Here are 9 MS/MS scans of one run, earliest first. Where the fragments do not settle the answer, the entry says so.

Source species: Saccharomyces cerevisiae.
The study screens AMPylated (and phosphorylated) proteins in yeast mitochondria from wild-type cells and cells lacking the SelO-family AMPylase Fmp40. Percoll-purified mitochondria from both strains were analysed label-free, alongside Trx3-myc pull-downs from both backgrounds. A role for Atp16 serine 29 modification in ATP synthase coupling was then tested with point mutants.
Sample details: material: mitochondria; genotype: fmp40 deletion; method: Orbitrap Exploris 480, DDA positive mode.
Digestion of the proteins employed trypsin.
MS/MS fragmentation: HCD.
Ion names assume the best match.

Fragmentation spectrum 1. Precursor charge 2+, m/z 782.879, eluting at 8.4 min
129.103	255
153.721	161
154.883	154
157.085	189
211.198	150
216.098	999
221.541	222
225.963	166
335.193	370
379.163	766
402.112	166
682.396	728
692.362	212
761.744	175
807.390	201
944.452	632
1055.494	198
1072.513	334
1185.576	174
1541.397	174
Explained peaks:
129.103	y1-H2O
216.098	b2
335.193	y3
379.163	b3
692.362	y7
807.390	y8
944.452	y9
1055.494	y10-NH3
1072.513	y10
1185.576	y11
Plausible peptides: {"TNYIQHDNGSVSTK via the M+1 peak": 0.99}
Order taken from the database: T1-N2, N8-V11, S12-K14

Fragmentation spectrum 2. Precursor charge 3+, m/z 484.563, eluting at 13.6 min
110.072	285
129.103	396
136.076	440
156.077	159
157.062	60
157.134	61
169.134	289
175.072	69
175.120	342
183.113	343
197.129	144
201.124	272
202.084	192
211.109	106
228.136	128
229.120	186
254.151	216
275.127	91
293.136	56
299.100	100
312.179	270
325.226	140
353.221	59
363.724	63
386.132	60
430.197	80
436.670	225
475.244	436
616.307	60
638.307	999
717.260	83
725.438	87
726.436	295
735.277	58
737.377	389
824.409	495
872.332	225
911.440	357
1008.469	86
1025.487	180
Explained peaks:
110.072	imm. H
156.077	y1
211.109	b2-NH3
228.136	b2
275.127	y2-H2O
293.136	y2
430.197	y3
436.670	y7(2+)
872.332	y7
Plausible peptides: {"LNPVGVPN(deam)DDHHH": 0.75}

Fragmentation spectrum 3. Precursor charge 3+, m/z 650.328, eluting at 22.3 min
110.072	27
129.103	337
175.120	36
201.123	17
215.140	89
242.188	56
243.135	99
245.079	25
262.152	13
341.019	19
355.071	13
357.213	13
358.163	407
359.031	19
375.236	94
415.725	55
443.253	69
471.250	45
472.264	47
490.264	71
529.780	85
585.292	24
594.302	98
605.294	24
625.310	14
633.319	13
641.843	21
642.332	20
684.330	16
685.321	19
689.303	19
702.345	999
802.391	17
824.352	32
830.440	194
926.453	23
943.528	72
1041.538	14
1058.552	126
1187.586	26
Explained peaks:
110.072	imm. H
129.103	y1-H2O
689.303	y7
802.391	y8
824.352	b8
Plausible peptides: {"HELNTN(deam)GGPIIIGHSM(ox)GGK": 0.50, "HELN(deam)TNGGPIIIGHSM(ox)GGK": 0.10}
The doubt is over which residue is modified.

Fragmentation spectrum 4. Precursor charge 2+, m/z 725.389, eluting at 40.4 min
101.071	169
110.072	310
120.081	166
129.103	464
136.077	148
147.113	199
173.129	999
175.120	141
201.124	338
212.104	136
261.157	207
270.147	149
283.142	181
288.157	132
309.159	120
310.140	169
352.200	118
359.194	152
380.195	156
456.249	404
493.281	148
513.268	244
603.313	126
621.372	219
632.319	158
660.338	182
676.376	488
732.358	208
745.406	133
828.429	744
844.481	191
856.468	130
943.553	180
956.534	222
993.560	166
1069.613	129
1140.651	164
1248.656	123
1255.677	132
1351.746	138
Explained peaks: no ion series assigned
Plausible peptides: unassigned

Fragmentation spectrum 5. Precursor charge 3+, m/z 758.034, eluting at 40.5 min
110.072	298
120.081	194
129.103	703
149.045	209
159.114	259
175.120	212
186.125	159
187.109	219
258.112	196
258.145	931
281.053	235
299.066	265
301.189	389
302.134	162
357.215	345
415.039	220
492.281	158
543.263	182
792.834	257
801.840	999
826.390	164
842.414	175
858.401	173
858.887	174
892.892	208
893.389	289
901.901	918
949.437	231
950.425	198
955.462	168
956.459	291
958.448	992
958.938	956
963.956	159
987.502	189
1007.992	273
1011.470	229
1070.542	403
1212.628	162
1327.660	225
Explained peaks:
110.072	imm. H
175.120	y1
258.145	b3
357.215	b4
543.263	y5
792.834	y15-H2O(2+)
801.840	y15(2+)
826.390	y8
892.892	y17-H2O(2+)
893.389	y17-NH3(2+)
901.901	y17(2+)
949.437	y18-H2O(2+)
958.448	y18(2+)
1007.992	y19(2+)
1011.470	y10
Plausible peptides: {"SGLVLSLPHGYDGQGPEHSSGR, carrying a sodium ion in place of a proton (+21.982 Da) at an undetermined site": 0.40}

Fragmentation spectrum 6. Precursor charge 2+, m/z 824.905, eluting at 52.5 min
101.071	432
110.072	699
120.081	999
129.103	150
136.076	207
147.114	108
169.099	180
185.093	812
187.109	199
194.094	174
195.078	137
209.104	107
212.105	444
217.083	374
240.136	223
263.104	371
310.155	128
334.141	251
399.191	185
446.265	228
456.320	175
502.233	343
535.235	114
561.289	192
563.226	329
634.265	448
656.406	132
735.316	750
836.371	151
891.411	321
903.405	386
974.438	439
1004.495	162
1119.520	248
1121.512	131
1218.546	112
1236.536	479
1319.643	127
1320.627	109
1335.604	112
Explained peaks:
129.103	y1-H2O
147.114	y1
217.083	b2
399.191	b4-H2O
446.265	y4
561.289	y5
891.411	y9
1004.495	y10
1119.520	y11
1319.643	y13
Plausible peptides: {"SEISLDLGSDAN(deam)GLEK": 0.98}
Order taken from the database: S1-E2, S4-L5, G8-A11, G13-E15

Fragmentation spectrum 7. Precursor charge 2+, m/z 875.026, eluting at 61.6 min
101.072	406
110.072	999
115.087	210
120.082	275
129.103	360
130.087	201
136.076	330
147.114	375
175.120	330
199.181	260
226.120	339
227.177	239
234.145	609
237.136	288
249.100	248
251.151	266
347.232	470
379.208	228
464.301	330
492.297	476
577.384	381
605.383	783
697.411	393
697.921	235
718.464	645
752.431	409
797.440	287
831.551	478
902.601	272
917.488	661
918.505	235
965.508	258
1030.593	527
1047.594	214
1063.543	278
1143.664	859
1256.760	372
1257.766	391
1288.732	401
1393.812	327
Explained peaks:
101.072	imm. Q
110.072	imm. H
129.103	y1-H2O
130.087	y1-NH3
147.114	y1
199.181	a2
227.177	b2
234.145	y2
251.151	HL internal
347.232	y3
464.301	a4
492.297	b4
577.384	a5
605.383	b5
697.411	y12(2+)
718.464	b6
752.431	y13-H2O(2+)
831.551	b7
1030.593	y9
1143.664	y10
1256.760	y11
1257.766	y11 isotope
1288.732	b11
1393.812	y12
Plausible peptides: {"LLQHLLLAQEEILSK via the M+1 peak": 0.99}
Order taken from the database: A8-E11

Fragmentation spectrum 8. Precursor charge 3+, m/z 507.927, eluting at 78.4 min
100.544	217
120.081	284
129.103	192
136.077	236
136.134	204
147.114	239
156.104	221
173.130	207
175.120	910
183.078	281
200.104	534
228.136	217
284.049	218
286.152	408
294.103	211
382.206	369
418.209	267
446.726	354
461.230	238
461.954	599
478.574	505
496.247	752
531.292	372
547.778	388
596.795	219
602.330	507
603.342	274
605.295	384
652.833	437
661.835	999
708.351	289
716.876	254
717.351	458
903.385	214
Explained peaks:
175.120	y1
183.078	b2-NH3
200.104	b2
228.136	LN internal
286.152	y2-H2O
418.209	y3
531.292	y4
547.778	y9(2+)
602.330	y5
605.295	y10(2+)
652.833	y11-H2O(2+)
661.835	y11(2+)
717.351	y12-NH3(2+)
Plausible peptides: {"AQLDLVIEALNER and a calcium ion in place of two protons (+37.947 Da), position not fixed by the fragments": 0.90}

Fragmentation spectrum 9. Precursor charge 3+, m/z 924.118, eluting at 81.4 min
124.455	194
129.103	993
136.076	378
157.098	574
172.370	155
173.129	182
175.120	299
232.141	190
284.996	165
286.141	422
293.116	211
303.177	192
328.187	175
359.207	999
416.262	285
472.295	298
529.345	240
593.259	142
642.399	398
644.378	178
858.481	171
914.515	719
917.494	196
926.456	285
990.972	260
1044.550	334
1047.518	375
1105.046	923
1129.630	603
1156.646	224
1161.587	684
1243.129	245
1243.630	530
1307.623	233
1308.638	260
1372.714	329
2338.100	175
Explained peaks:
129.103	a2
136.076	imm. Y
157.098	b2
175.120	y1
286.141	b3
293.116	EY internal
359.207	y3
472.295	y4
642.399	y6
914.515	y9
926.456	y17(2+)
990.972	y18(2+)
1047.518	y19(2+)
1105.046	y20(2+)
1156.646	y11
1161.587	y21(2+)
1243.129	y22(2+)
1243.630	y22(2+) isotope
1307.623	y23(2+)
Plausible peptides: {"GVEYLDLEEEQLSSLEGSQGLIPSR and a sodium ion in place of a proton (+21.982 Da), position not fixed by the fragments": 0.90}